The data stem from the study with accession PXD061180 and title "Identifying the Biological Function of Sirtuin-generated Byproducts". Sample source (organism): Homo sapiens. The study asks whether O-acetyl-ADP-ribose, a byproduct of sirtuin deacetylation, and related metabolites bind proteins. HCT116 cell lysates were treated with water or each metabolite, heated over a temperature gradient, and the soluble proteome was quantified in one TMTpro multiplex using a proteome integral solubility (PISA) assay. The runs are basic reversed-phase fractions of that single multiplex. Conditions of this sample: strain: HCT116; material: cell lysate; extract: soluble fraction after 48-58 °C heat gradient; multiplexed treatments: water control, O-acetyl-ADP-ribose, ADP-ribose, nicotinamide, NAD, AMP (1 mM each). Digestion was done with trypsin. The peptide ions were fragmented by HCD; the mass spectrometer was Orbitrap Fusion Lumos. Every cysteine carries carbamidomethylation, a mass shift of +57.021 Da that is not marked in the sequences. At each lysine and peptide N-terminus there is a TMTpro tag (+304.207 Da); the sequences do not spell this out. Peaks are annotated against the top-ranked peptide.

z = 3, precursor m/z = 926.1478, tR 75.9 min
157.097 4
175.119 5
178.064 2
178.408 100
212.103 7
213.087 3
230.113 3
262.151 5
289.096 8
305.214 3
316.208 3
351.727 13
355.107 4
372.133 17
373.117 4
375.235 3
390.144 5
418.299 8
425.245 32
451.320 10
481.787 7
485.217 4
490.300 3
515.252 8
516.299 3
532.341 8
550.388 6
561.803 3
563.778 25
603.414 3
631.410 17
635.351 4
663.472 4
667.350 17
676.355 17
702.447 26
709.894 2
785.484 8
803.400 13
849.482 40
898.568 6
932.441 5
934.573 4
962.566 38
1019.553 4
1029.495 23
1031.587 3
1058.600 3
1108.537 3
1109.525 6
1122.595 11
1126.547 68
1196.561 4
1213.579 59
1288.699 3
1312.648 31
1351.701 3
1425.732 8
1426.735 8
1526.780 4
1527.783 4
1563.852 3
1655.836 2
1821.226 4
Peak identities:
* 175.119 = y1+
* 212.103 = int(QT-H2O)
* 230.113 = int(QT)
* 262.151 = y2+
* 289.096 = int(CQ)
* 305.214 = intact tag
* 372.133 = int(CQT-H2O)
* 375.235 = y3+
* 390.144 = int(CQT)
* 418.299 = b1+
* 515.252 = y9++
* 532.341 = b2+
* 563.778 = y10++
* 603.414 = a3+
* 631.410 = b3+
* 702.447 = b4+
* 785.484 = b5-CH4SO+
* 803.400 = y7+
* 849.482 = b5+
* 898.568 = b6-CH4SO+
* 932.441 = y8+
* 934.573 = a6+
* 962.566 = b6+
* 1029.495 = y9+
* 1058.600 = b7-CH4SO+
* 1108.537 = y10-H2O+
* 1109.525 = y10-NH3+
* 1122.595 = b7+
* 1126.547 = y10+
* 1196.561 = y11-NH3+
* 1213.579 = y11+
* 1312.648 = y12+
* 1351.701 = b9+
* 1425.732 = y13+
* 1426.735 = y13+ iso1
* 1526.780 = y14+
* 1527.783 = y14+ iso1
* 1563.852 = b11+
Rank 1: INVAM(+15.99)ICQTLVSPPEGNQEISR 0.99
Modified residues: oxidation on M5; Theoretical neutral mass: 2775.4220 Da; Source protein: Ceramide transfer protein (CERT1, Q9Y5P4); Residues: 549-570; Protein's organism: Homo sapiens; Residues whose order the peaks leave open: G16-E19